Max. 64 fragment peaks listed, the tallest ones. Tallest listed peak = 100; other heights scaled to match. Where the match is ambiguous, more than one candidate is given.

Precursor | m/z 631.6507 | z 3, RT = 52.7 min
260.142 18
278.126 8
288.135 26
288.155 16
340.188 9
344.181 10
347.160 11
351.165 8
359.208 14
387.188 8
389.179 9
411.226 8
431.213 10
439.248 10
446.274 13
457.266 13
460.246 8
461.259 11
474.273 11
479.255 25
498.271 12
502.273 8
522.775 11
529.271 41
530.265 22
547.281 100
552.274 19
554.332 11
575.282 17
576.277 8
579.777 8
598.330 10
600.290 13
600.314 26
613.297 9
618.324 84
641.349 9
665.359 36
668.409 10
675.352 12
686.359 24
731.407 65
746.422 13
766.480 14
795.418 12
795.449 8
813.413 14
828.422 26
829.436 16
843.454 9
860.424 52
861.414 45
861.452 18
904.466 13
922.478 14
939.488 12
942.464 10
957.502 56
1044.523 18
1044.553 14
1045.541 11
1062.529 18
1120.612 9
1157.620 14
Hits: {"TWTLELSPELASM[Carbamidomethyl]TTR": "30%", "TWTLELSPE[Carbamidomethyl]LASMTTR": "10%"}
The doubt is over which residue is modified.
Neutral mass: 1891.930 Da
Fragment ions (top candidate): 260.142 (a2+) | 288.135 (b2+) | 359.208 (y3-H2O+) | 389.179 (b3+) | 474.273 (a4+) | 502.273 (b4+) | 575.282 (y10++) | 613.297 (b5-H2O+) | 813.413 (b7-H2O+) | 1044.523 (y9-H2O+) | 1062.529 (y9+)

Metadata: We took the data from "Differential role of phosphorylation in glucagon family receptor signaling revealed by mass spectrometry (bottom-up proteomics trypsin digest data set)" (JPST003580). The sample is from Homo sapiens. Sample details: strain: FreeStyle 293-F; material: cells; treatment: vehicle (DMSO); time: 10 min. Enzyme: trypsin.